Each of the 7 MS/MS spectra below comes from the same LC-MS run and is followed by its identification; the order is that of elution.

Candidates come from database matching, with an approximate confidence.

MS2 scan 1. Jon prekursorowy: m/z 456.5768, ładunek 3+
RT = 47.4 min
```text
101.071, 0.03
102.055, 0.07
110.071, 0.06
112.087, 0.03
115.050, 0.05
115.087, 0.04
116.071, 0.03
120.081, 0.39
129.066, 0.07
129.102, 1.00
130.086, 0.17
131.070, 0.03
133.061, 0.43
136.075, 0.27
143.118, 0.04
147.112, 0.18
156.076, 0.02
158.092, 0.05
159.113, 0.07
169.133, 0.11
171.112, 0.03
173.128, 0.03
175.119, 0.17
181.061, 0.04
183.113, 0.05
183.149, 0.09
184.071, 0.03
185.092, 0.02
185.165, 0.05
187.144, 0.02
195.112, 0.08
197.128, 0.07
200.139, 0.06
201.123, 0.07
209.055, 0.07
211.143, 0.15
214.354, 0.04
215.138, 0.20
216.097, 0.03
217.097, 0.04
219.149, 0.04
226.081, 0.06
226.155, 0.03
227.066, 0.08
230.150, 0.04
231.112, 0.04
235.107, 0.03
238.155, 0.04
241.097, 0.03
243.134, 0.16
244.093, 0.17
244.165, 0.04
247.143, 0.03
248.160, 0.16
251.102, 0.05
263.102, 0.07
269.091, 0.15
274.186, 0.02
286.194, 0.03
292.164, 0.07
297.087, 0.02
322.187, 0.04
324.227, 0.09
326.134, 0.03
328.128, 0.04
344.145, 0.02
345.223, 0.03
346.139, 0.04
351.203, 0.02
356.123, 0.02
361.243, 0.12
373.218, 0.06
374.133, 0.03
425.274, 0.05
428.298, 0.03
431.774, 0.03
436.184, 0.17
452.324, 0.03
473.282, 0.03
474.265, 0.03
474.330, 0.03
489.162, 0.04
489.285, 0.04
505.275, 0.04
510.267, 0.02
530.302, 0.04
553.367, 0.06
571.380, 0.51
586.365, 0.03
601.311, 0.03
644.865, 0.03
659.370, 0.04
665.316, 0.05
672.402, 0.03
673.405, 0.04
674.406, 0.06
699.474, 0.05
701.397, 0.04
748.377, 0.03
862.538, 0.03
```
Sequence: DQFDYKPILTK 0.99
Taxon: Mus musculus
Annotation:
- y1, 147.112
- y2, 248.160
- y3, 361.243
- y4, 474.330
- y5, 571.380
- y5^2, 286.194
- y6, 699.474
- y7, 862.538
- y7^2, 431.774
- y8^2, 489.285
- b2, 244.093
- y1-H2O, 129.102
- y1-NH3, 130.086
- y2-H2O, 230.150
- y2-NH3^2, 116.071
- y5-H2O, 553.367
- b2-H2O, 226.081
- b2-NH3, 227.066
- b3-NH3, 374.133
- b4-NH3, 489.162
- a2, 216.097
- PIL internal, 324.227
- PILT internal, 425.274
- KPIL internal, 452.324
- Imm-Q, 101.071
- Imm-F, 120.081
- Imm-Y, 136.075

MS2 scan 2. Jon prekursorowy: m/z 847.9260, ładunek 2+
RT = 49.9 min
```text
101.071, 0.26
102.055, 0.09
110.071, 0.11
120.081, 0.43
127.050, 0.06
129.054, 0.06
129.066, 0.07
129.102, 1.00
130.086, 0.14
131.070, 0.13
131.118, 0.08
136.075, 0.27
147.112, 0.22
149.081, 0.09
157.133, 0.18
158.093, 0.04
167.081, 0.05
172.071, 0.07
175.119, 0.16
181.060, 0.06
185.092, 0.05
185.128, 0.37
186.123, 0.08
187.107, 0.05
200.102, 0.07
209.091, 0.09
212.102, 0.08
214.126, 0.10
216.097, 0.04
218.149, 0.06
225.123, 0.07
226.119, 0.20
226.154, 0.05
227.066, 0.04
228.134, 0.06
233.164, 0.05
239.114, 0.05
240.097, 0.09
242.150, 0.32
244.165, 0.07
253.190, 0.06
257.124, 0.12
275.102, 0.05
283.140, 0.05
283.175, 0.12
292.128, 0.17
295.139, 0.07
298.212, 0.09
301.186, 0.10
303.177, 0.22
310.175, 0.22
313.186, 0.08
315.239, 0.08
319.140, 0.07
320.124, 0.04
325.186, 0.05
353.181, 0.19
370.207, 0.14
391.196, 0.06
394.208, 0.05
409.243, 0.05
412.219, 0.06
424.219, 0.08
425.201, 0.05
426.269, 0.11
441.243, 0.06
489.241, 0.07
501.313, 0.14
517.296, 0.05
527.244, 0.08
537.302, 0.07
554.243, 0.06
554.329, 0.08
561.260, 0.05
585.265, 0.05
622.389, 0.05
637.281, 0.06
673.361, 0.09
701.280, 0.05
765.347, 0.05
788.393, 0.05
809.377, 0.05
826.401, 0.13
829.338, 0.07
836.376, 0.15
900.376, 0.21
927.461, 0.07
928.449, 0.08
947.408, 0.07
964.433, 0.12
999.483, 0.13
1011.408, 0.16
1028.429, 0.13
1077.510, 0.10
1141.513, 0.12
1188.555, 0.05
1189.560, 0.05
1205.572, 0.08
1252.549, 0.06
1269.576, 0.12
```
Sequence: LALQQLQAQM[+15.9949]EDYK 0.99
Taxon: Mus musculus
Annotation:
- y1, 147.112
- y2, 310.175
- y3, 425.201
- y4, 554.243
- y5, 701.280
- y6, 829.338
- y7, 900.376
- y8, 1028.429
- y9, 1141.513
- y10, 1269.576
- b2, 185.128
- b3, 298.212
- b4, 426.269
- b5, 554.329
- y1-H2O, 129.102
- y1-NH3, 130.086
- y5-CH4SO, 637.281
- y7-CH4SO, 836.376
- y8-CH4SO, 964.433
- y8-NH3, 1011.408
- y10-CH4SO, 1205.572
- y10-NH3, 1252.549
- b4-NH3, 409.243
- b5-NH3, 537.302
- a2, 157.133
- ALQ internal, 313.186
- LQQ internal, 370.207
- ALQQ internal, 441.243
- Imm-Q, 101.071
- Imm-E, 102.055
- Imm-Y, 136.075

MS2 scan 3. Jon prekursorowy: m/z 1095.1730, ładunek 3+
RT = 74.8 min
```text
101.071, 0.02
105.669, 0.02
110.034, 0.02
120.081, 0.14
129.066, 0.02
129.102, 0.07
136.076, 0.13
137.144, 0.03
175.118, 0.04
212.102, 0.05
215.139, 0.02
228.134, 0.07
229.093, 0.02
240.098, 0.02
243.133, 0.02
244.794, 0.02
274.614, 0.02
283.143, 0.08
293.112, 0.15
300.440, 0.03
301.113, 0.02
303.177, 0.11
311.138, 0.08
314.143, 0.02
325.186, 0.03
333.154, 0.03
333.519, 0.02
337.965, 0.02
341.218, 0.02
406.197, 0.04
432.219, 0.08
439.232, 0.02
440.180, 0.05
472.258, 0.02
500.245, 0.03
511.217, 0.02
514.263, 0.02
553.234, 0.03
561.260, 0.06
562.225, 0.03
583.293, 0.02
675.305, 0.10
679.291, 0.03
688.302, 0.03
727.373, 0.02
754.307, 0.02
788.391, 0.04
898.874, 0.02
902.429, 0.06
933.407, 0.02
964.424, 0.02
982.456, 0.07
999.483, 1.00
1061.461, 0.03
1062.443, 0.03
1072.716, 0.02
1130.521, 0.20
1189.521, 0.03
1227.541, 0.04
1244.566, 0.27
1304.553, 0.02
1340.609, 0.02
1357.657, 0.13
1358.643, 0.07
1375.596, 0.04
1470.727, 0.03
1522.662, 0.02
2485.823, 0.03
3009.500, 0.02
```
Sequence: ADNNFNKEQQNAFYEILNMPNLNEEQR 0.99
Taxon: Staphylococcus aureus
Annotation:
- y1, 175.118
- y2, 303.177
- y3, 432.219
- y4, 561.260
- y5, 675.305
- y6, 788.391
- y7, 902.429
- y8, 999.483
- y8^2, 500.245
- y9, 1130.521
- y10, 1244.566
- y11, 1357.657
- y12, 1470.727
- b3, 301.113
- b5, 562.225
- b8, 933.407
- b9, 1061.461
- b10, 1189.521
- y8-NH3, 982.456
- y10-NH3, 1227.541
- b12-NH3^2, 679.291
- b15-NH3^2, 898.874
- PN internal, 212.102
- EI-CO internal, 215.139
- LN internal, 228.134
- NN internal, 229.093
- EI internal, 243.133
- FY-CO internal, 283.143
- YE internal, 293.112
- FY internal, 311.138
- QNA internal, 314.143
- PNL internal, 325.186
- NAF internal, 333.154
- ILN internal, 341.218
- YEI internal, 406.197
- PNLN internal, 439.232
- FYE internal, 440.180
- ILNM internal, 472.258
- AFYE internal, 511.217
- KEQQ internal, 514.263
- Imm-Q, 101.071
- Imm-F, 120.081
- Imm-Y, 136.076

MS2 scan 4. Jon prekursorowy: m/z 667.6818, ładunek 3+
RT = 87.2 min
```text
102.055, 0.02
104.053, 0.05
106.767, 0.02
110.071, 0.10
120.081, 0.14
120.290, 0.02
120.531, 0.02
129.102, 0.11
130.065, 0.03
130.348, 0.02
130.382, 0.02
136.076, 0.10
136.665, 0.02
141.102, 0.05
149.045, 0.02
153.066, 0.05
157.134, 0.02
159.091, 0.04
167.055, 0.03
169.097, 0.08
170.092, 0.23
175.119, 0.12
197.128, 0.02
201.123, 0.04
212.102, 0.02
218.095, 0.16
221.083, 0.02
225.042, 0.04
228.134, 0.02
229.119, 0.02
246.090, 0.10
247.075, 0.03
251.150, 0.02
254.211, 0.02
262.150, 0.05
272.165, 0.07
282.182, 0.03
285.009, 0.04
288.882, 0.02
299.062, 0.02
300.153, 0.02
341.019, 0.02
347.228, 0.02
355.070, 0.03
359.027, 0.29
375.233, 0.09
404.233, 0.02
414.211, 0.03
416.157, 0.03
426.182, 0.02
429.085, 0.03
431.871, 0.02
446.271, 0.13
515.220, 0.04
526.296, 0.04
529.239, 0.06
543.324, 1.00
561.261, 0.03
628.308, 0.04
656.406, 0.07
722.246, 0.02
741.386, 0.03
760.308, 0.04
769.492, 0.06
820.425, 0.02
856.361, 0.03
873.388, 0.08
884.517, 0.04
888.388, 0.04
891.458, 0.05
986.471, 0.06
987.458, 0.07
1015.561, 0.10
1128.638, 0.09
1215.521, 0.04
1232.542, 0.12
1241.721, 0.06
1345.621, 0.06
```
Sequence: NMVDYHLIMDLIPAISR 0.99
Taxon: Mus musculus
Annotation:
- y1, 175.119
- y2, 262.150
- y3, 375.233
- y4, 446.271
- y5, 543.324
- y5^2, 272.165
- y6, 656.406
- y7, 769.492
- y8, 884.517
- y9, 1015.561
- y10, 1128.638
- y11, 1241.721
- b2, 246.090
- b6, 760.308
- b7, 873.388
- b8, 986.471
- b10, 1232.542
- b11, 1345.621
- y5-NH3, 526.296
- y14-NH3^2, 820.425
- b7-NH3, 856.361
- b10-NH3, 1215.521
- a2, 218.095
- PA-CO internal, 141.102
- PA internal, 169.097
- IS internal, 201.123
- DL internal, 229.119
- MD internal, 247.075
- HL internal, 251.150
- IPA internal, 282.182
- YHL internal, 414.211
- DYH internal, 416.157
- VDYH internal, 515.220
- DYHL internal, 529.239
- Imm-M, 104.053
- Imm-H, 110.071
- Imm-Y, 136.076

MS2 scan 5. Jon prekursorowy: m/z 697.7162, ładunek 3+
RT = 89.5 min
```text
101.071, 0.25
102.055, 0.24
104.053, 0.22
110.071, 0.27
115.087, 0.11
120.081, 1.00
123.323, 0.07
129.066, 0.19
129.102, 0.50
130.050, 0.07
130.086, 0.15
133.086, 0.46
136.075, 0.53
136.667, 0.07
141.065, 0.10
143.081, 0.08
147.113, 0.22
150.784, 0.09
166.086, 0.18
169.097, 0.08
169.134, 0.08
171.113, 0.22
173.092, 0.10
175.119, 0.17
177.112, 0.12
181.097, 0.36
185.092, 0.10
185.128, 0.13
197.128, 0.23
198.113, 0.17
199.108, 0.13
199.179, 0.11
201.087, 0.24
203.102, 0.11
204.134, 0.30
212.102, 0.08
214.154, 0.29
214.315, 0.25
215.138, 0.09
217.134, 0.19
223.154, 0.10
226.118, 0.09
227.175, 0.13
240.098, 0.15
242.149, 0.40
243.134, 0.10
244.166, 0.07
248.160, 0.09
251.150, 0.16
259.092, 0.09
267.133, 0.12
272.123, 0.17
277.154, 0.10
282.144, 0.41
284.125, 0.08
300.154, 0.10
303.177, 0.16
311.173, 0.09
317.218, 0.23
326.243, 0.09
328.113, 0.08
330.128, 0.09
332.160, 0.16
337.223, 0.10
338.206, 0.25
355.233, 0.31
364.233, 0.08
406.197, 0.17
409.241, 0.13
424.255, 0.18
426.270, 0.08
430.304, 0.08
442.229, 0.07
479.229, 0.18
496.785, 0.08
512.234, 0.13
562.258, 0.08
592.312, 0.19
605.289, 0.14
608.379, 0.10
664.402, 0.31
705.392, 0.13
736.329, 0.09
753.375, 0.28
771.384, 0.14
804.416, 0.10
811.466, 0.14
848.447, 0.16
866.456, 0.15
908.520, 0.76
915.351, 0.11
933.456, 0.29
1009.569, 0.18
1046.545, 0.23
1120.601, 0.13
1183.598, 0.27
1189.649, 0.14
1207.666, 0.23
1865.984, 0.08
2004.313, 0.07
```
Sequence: QLLAEESLPTTPFSFILGK 0.99
Taxon: Mus musculus
Annotation:
- y1, 147.113
- y2, 204.134
- y3, 317.218
- y4, 430.304
- y6, 664.402
- y7, 811.466
- y8, 908.520
- y9, 1009.569
- y11, 1207.666
- b2, 242.149
- b3, 355.233
- b4, 426.270
- b7, 771.384
- y1-H2O, 129.102
- y1-NH3, 130.086
- y11-H2O, 1189.649
- b3-H2O, 337.223
- b3-NH3, 338.206
- b4-NH3, 409.241
- b7-H2O, 753.375
- b8-H2O, 866.456
- a1, 101.071
- a2, 214.154
- PTT-H2O internal, 282.144
- PTT internal, 300.154
- AEE internal, 330.128
- PFS internal, 332.160
- PFSF internal, 479.229
- PFSFI internal, 592.312
- PFSFIL internal, 705.392
- Imm-E, 102.055
- Imm-F, 120.081

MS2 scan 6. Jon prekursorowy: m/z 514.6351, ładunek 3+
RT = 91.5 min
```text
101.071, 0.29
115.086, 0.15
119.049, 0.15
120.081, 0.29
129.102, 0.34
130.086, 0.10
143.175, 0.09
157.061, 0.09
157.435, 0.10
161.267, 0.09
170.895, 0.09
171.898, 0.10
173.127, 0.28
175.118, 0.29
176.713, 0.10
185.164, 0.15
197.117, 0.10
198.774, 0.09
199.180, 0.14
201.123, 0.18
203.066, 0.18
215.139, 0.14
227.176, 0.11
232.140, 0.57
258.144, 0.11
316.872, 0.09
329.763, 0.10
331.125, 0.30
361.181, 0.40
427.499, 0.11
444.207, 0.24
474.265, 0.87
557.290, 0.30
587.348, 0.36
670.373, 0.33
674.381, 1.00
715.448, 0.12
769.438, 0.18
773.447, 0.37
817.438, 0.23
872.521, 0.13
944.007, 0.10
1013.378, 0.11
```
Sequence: SDQLLIVVSILEGR 0.99
Taxon: Mus musculus
Annotation:
- y1, 175.118
- y2, 232.140
- y3, 361.181
- y4, 474.265
- y5, 587.348
- y6, 674.381
- y7, 773.447
- y8, 872.521
- b2, 203.066
- b3, 331.125
- b4, 444.207
- b5, 557.290
- b6, 670.373
- b7, 769.438
- SI-CO internal, 173.127
- LL-CO internal, 199.180
- SI internal, 201.123
- LL internal, 227.176
- Imm-Q, 101.071

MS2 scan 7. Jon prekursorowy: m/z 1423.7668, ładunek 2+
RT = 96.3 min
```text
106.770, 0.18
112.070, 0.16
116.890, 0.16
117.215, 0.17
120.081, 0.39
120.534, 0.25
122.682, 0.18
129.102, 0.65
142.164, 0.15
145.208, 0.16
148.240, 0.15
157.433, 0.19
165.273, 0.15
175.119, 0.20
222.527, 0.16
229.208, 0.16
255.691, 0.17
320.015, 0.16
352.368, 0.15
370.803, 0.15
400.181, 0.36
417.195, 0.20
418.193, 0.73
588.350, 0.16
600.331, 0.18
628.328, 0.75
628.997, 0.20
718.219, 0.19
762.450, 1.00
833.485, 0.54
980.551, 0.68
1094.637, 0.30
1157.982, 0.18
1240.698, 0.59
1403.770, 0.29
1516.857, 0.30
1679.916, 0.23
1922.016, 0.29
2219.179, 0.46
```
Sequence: SSKDPLPTVNQYLYFLFAPTLIYR 0.90
Taxon: Mus musculus
Annotation:
- y1, 175.119
- y6, 762.450
- y7, 833.485
- y8, 980.551
- y10, 1240.698
- y11, 1403.770
- y12, 1516.857
- y13, 1679.916
- y15, 1922.016
- y18, 2219.179
- b4, 418.193
- b6, 628.328
- b4-H2O, 400.181
- a6, 600.331
- Imm-F, 120.081

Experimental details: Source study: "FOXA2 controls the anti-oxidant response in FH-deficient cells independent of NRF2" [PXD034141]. Sample from Mus musculus. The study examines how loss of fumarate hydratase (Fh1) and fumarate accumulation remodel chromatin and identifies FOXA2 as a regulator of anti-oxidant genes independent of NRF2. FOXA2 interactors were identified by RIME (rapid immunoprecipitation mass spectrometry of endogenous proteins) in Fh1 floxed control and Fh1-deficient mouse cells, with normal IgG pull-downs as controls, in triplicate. Recorded for this sample: strain: Fh1fl/fl cell line; material: cells; genotype: wild type (Fh1 floxed); time: 48 hours culture; extract: RIME immunoprecipitation, on-bead tryptic digest. Digestion protease: trypsin. Acquisition: HCD on Q Exactive HF.